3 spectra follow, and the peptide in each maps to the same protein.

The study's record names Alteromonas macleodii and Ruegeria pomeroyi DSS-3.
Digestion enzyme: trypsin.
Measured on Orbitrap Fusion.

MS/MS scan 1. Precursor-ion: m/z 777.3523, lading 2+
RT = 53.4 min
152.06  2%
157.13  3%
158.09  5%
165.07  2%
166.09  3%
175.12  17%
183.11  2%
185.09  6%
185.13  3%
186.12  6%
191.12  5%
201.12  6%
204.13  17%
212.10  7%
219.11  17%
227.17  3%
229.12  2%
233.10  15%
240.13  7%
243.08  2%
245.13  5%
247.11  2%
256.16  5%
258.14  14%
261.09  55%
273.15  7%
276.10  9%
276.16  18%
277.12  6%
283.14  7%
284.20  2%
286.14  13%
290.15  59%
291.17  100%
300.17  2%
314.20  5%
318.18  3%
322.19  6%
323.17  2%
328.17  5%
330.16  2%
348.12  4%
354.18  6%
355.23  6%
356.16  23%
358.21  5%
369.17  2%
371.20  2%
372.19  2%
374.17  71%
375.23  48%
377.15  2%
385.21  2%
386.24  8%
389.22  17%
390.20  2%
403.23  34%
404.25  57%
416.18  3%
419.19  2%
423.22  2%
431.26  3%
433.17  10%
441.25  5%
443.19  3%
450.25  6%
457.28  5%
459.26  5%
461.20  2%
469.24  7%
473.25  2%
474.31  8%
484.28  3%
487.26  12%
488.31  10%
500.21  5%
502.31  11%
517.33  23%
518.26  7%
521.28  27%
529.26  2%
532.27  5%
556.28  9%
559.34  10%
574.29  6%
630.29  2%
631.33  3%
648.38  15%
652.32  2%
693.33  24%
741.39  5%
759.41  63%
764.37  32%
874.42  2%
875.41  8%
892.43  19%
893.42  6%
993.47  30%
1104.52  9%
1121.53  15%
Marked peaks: 158.09 (y1-NH3), 175.12 (y1), 258.14 (a3), 286.14 (b3), 322.19 (y2), 369.17 (b4-CH4SO), 374.17 (y8-NH3²⁺), 377.15 (int M[Oxidation]QT), 433.17 (b4), 450.25 (y4), 521.28 (y5), 693.33 (y7), 764.37 (y8), 874.42 (y9-H2O), 875.41 (y9-NH3), 892.43 (y9), 993.47 (y10), 1121.53 (y11)
Match: ADVM[Oxidation]QTQAGDAGAFR
Confidence: 0.99

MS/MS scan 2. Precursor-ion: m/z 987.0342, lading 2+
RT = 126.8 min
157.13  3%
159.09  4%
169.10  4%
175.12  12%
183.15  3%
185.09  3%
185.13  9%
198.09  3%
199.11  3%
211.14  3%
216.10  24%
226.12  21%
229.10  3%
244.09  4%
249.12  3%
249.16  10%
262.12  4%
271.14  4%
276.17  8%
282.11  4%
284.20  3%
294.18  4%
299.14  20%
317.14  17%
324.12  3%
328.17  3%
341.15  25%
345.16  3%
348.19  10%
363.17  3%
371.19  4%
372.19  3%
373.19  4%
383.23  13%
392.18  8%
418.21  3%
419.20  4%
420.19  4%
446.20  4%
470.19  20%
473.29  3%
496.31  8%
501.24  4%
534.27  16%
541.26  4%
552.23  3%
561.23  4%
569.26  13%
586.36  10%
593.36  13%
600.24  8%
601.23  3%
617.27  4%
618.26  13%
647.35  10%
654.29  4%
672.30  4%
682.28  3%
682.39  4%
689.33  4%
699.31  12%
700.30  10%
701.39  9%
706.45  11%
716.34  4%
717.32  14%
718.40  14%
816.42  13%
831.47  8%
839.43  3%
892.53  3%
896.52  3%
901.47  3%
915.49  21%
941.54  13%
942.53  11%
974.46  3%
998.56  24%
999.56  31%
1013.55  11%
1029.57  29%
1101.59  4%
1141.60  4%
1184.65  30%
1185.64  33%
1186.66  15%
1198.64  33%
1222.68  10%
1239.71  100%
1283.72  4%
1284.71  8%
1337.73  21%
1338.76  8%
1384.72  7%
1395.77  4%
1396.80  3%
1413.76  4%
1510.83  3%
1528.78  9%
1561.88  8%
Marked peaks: 159.09 (W immonium), 198.09 (b2-H2O), 216.10 (b2), 271.14 (int NGV), 299.14 (b3-H2O), 317.14 (b3), 345.16 (int NTF-H2O), 348.19 (y3), 363.17 (int NTF), 383.23 (int PTIA), 418.21 (int FNGV), 420.19 (int TFNG), 446.20 (b4-H2O), 496.31 (int PTIAL), 501.24 (int LWNS), 534.27 (y4), 561.23 (b5-NH3), 593.36 (int PLPTIA), 617.27 (b6-H2O), 618.26 (b6-NH3), 647.35 (y5), 682.39 (int PTIALW), 716.34 (b7-H2O), 717.32 (b7-NH3), 718.40 (y6), 831.47 (y7), 915.49 (y8-NH3), 1029.57 (y9), 1222.68 (y11-NH3), 1239.71 (y11), 1338.76 (y12)
Match: TNTFNGVPLPTIALWNSK
Confidence: 0.90

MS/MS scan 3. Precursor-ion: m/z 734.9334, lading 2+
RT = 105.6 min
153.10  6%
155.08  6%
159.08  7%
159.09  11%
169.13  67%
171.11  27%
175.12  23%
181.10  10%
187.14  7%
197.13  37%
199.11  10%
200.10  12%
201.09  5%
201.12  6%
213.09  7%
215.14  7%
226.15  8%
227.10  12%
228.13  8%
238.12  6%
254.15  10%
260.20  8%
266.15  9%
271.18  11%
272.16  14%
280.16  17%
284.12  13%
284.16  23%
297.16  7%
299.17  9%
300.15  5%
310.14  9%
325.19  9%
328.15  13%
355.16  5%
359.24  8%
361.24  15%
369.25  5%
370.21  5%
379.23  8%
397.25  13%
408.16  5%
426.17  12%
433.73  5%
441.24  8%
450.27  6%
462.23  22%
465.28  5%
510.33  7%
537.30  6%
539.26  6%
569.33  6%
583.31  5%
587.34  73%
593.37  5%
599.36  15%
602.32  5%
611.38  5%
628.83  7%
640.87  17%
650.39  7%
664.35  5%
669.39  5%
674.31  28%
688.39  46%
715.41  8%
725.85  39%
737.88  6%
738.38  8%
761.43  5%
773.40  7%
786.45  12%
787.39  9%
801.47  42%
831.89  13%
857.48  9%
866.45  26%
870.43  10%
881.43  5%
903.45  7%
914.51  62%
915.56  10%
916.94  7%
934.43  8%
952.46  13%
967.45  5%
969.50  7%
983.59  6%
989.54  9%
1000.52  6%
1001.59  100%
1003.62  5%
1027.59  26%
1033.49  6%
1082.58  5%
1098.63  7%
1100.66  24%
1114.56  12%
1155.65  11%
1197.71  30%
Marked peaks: 153.10 (b2-H2O), 171.11 (b2), 254.15 (b3-H2O), 260.20 (y2), 266.15 (int PVS-H2O), 272.16 (b3), 284.16 (int PVS), 310.14 (int TPE-H2O), 328.15 (int TPE), 361.24 (y3), 397.25 (int PVSL), 450.27 (b5-H2O), 510.33 (int PVSLL), 537.30 (b6-H2O), 569.33 (y5-H2O), 587.34 (y5), 599.36 (y11²⁺), 611.38 (int PVSLLT), 640.87 (y12-H2O²⁺), 650.39 (b7-H2O), 669.39 (y13-H2O²⁺), 688.39 (y6), 801.47 (y7), 1001.59 (y9), 1100.66 (y10), 1197.71 (y11)
Match: LGTPVSLLTPETLK
Confidence: 0.99

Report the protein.
Carboxynorspermidine/carboxyspermidine decarboxylase (nspC, Q5LVU5, Ruegeria pomeroyi).

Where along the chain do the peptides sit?
ADVMQTQAGDAGAFR (2-16), LGTPVSLLTPETLK (164-177), TNTFNGVPLPTIALWNSK (352-369).

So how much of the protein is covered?
47/389 residues (12%).